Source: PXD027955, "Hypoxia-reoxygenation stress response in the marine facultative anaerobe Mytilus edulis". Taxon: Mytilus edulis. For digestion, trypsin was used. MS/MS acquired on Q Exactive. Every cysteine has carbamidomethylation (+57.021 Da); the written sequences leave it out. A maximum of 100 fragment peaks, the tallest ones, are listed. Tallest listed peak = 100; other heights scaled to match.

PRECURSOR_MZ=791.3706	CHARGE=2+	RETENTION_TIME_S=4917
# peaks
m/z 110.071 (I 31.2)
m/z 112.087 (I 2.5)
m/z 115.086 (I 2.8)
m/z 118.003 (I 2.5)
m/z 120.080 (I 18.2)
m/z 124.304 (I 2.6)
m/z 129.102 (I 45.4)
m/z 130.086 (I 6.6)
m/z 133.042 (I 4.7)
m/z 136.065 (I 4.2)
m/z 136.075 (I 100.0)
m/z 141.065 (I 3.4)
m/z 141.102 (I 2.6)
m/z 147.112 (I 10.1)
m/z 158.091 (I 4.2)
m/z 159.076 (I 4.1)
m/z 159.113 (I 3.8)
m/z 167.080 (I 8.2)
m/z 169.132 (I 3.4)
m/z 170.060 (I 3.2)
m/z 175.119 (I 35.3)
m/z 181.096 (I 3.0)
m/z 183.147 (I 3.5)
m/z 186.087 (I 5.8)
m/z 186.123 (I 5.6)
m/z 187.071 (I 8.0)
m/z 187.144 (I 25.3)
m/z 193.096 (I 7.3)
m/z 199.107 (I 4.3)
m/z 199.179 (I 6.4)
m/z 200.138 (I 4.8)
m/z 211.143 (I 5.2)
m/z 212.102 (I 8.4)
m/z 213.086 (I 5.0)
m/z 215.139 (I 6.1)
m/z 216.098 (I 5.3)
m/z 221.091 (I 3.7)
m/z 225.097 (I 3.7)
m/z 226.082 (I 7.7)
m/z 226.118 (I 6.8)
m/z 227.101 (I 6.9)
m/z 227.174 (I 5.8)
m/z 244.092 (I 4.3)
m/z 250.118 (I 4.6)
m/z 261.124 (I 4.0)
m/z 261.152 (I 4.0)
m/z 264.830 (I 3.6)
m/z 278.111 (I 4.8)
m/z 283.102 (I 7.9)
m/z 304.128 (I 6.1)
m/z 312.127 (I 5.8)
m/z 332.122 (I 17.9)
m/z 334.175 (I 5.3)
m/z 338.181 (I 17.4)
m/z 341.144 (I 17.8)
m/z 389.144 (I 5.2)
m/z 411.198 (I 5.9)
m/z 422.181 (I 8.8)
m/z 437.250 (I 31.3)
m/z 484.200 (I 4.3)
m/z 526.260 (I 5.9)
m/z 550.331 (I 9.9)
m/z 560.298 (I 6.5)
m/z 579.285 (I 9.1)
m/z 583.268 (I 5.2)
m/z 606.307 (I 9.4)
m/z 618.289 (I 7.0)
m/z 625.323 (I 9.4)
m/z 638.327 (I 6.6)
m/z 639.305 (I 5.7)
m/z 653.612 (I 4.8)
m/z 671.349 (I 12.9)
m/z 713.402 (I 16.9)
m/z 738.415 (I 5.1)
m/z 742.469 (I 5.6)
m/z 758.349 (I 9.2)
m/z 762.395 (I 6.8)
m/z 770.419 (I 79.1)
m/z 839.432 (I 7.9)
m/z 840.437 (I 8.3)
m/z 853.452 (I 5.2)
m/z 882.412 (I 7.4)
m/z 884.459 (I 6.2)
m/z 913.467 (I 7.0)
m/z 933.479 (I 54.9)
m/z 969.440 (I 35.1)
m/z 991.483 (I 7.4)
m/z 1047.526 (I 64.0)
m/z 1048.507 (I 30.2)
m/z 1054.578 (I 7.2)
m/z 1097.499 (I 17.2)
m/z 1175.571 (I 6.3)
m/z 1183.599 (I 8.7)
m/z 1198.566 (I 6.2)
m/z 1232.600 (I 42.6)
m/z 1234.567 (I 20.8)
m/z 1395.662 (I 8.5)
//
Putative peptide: EGYGQNYGYIVYR
Estimated probability: 0.99
Not ruled out: none
Mods: none; Formula: C73H100N18O22; Monoisotopic mass: 1580.7260 Da; Mass error: +0.4 ppm; Intensity explained: 46%; Protein: Beta-galactosidase (MEDL_32313, A0A8S3SJ92); Position in protein: 490-502; Organism: Mytilus edulis; Precursor neutral mass: 1580.727 Da; Order not shown by the fragments: E1-G2
Marked peaks:
- y1, 175.119
- y2, 338.181
- y3, 437.250
- y4, 550.331
- y5, 713.402
- y6, 770.419
- y7, 933.479
- y8, 1047.526
- y9, 1175.571
- y10, 1232.600
- y11, 1395.662
- b2, 187.071
- y1-17, 158.091
- b3-18, 332.122
- b4-18, 389.144
- a2, 159.076
- int(GQ), 186.087
- int(GY-28), 193.096
- int(GY), 221.091
- int(NY-28), 250.118
- int(NY), 278.111
- int(GYI), 334.175
- immonium R-17, 112.087
- immonium Y, 136.075